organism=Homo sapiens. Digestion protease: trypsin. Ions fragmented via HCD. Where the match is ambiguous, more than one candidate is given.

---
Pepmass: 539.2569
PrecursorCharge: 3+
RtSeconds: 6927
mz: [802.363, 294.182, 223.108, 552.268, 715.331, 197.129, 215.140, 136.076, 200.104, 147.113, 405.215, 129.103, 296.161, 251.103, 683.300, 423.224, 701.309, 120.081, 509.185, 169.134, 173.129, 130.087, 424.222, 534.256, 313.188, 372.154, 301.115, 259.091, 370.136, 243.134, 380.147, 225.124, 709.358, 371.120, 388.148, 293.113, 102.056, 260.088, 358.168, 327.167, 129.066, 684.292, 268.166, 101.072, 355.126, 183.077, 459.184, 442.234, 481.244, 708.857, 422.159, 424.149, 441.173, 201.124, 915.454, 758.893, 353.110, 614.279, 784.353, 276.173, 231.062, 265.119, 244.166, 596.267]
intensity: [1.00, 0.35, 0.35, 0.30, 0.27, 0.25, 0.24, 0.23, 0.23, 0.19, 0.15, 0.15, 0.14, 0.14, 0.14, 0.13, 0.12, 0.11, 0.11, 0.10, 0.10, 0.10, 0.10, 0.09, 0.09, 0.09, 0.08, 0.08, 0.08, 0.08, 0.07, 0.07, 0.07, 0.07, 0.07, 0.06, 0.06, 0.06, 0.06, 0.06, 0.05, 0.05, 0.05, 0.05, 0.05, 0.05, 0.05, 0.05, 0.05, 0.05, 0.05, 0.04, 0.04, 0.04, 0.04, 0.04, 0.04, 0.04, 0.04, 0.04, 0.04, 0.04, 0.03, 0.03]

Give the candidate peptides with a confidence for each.
- EIAQGDSISYEEFK [99%]

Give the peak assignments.
101.072 (immonium Q) | 102.056 (a1) | 120.081 (immonium F) | 129.103 (y1-18) | 130.087 (y1-17) | 136.076 (immonium Y) | 147.113 (y1) | 173.129 (internal-SI-28) | 200.104 (internal-AQ) | 201.124 (internal-SI) | 215.140 (a2) | 223.108 (internal-SY-28) | 225.124 (b2-18) | 243.134 (b2) | 251.103 (internal-SY) | 259.091 (internal-EE) | 260.088 (internal-GDS) | 265.119 (internal-YE-28) | 276.173 (y2-18) | 293.113 (internal-YE) | 294.182 (y2) | 296.161 (b3-18) | 301.115 (internal-QGD) | 313.188 (internal-IAQ) | 358.168 (y5^2) | 372.154 (internal-AQGD) | 380.147 (internal-SYE) | 388.148 (internal-QGDS) | 405.215 (y3-18) | 422.159 (internal-YEE) | 423.224 (y3) | 424.222 (b4-18) | 442.234 (b4) | 481.244 (b5-18) | 509.185 (internal-SYEE) | 534.256 (y4-18) | 552.268 (y4) | 596.267 (b6-18) | 614.279 (b6) | 683.300 (b7-18) | 701.309 (b7) | 715.331 (y5) | 784.353 (y6-18) | 802.363 (y6) | 915.454 (y7)

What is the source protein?
Lysophosphatidylcholine acyltransferase 2 (LPCAT2, Q7L5N7), residues 474 to 487.

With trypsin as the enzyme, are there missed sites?
There are none.